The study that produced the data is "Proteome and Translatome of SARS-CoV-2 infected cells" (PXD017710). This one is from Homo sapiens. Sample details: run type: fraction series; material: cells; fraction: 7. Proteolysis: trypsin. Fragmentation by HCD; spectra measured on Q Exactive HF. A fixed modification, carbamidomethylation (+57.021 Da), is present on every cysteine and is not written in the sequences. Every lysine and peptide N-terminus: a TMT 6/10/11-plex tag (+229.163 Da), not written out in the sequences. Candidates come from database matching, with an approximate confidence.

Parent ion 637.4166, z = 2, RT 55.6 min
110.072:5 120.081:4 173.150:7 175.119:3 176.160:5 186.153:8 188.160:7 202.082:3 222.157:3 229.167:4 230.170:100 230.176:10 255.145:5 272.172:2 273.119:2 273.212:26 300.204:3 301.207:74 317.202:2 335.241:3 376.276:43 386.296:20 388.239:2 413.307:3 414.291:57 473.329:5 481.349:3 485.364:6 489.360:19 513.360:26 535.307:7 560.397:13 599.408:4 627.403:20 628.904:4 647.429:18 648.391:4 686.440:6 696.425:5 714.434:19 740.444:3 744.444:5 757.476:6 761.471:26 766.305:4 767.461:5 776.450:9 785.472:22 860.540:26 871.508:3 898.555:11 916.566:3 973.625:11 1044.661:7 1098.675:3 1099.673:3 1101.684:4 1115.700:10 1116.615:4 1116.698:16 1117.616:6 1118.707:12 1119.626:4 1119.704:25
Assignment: AIVNSALK (confidence 0.99)
Mods: only the fixed ones; Elemental formula: C52[13C]8H106N12[15N]2O15; Error: +1.2 ppm; Cleavages seen: 7 of 7; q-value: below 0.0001; Protein: SUN domain-containing protein 1 (SUN1, O94901); Protein positions: 597-604; Taxon: Homo sapiens; Residues the ladder does not order: none
Peak annotations:
mz,ion
202.082,internal NS
230.170,whole tag
273.119,internal NSA
273.212,a1
301.207,b1
376.276,y1
386.296,a2
414.291,b2
485.364,a3
489.360,y2
513.360,b3
560.397,y3
599.408,a4
627.403,b4
628.904,precursor-NH3^2+
647.429,y4
686.440,a5
696.425,b5-H2O
714.434,b5
744.444,y5-NH3
757.476,a6
761.471,y5
767.461,b6-H2O
785.472,b6
860.540,y6
898.555,b7
973.625,y7